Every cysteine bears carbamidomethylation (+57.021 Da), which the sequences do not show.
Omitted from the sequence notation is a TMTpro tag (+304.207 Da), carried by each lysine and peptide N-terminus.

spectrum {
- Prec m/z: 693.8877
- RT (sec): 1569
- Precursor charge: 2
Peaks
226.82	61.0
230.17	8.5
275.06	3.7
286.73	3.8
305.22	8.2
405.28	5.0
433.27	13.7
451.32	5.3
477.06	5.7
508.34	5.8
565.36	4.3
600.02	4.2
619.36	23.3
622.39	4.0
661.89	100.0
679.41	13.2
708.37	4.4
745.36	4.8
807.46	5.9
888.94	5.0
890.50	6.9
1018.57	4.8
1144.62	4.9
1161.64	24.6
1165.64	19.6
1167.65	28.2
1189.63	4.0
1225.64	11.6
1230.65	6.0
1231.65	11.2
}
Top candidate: QM[+15.9949]QGGGGK (confidence 0.90)
Modified residues: oxidation on M2 | Theoretical neutral mass: 1385.7582 Da | Precursor error: +1.9 ppm | Intensity explained: 43% | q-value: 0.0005 | Stretches of unproven order: none
Fragment ions: 451.32 [y1], 508.34 [y2], 565.36 [y3], 622.39 [y4], 679.41 [y5], 807.46 [y6], 433.27 [b1], 708.37 [b3], 890.50 [y7-CH4SO], 405.28 [a1], 661.89 [prec-CH4SO^2+], 305.22 [intact tag]

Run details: Proteins were proteolysed with trypsin. The mass spectrometer used for acquisition was Orbitrap Fusion Lumos.